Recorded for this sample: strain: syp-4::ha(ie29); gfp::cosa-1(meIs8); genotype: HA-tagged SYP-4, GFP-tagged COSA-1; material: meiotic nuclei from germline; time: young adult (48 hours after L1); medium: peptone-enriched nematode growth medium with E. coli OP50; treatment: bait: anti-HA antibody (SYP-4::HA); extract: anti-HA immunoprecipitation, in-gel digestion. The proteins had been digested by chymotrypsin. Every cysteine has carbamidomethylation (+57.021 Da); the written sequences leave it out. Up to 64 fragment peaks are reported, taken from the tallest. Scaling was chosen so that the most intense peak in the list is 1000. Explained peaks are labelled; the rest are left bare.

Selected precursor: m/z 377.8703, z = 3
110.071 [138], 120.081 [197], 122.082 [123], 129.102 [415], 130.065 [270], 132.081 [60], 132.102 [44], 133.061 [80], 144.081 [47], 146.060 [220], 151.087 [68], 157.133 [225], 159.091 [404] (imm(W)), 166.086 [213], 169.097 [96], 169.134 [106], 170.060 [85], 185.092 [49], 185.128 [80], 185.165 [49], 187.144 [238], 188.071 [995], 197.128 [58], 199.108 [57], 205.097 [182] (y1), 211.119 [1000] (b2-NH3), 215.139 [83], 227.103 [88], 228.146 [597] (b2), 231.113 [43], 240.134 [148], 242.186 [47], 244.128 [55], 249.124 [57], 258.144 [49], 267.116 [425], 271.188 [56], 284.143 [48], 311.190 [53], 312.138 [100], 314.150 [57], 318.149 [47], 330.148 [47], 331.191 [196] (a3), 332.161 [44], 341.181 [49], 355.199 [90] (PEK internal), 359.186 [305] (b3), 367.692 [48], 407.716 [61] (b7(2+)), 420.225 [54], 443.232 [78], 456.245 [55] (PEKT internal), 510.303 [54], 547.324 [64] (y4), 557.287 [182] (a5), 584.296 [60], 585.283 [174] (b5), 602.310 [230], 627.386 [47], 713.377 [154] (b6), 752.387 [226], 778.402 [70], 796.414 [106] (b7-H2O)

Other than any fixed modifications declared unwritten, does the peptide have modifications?
Nope.

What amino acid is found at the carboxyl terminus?
Tryptophan (W)

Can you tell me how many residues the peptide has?
It has 9 residues.

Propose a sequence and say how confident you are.
ARMPEKTLW
P(correct): 99%
Lower-ranked matches: none

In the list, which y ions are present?
y1 and y4.

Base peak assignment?
The signal at m/z 211.119 corresponds to b2-NH3, namely the first 2 residues (AR), charge 1+ after loss of ammonia.

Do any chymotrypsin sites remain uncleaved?
1 left uncut: after L8.